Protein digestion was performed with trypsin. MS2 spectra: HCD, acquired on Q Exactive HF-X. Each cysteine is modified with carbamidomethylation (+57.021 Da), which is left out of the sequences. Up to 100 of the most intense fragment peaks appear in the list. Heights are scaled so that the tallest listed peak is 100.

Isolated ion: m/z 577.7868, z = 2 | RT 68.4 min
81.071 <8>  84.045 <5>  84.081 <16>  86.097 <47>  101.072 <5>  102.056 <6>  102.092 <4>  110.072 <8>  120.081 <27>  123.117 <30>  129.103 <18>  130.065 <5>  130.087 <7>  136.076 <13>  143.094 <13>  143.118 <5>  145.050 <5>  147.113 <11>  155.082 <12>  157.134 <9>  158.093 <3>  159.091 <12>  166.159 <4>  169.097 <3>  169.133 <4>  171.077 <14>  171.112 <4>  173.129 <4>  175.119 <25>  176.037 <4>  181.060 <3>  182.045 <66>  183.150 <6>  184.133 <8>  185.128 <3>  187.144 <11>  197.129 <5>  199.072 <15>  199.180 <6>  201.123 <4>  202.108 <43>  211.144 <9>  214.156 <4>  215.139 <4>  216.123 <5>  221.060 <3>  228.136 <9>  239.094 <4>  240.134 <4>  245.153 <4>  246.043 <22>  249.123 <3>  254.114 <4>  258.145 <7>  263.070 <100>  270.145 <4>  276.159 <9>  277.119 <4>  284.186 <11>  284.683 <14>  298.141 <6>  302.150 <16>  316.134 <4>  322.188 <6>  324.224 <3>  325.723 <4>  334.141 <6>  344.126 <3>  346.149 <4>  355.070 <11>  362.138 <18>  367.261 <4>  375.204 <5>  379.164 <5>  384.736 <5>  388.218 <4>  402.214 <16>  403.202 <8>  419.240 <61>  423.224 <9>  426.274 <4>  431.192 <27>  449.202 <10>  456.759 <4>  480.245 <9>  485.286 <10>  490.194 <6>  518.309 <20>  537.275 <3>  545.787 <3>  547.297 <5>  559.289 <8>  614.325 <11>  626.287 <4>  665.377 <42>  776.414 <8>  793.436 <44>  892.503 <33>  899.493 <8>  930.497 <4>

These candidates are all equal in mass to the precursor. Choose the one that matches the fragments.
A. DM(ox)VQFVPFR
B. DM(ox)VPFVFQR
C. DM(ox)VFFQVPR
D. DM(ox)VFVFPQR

Which one? A, DM(ox)VQFVPFR. Tally of matched b and y ions: 10 for A, 5 for B, 5 for C and 6 for D.

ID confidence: 99%
Peak labels: 84.045 (Q-NH3 immonium), 101.072 (Q immonium), 120.081 (F immonium), 158.093 (y(1)-NH3), 175.119 (y(1)), 199.072 (b(2)-CH4SO), 263.070 (b(2)), 298.141 (b(3)-CH4SO), 322.188 (y(2)), 334.141 (a(3)), 344.126 (b(3)-H2O), 362.138 (b(3)), 375.204 (int. VQF), 402.214 (y(3)-NH3), 419.240 (y(3)), 490.194 (b(4)), 518.309 (y(4)), 545.787 (precursor-CH4SO 2+), 665.377 (y(5)), 776.414 (y(6)-NH3), 793.436 (y(6)), 892.503 (y(7))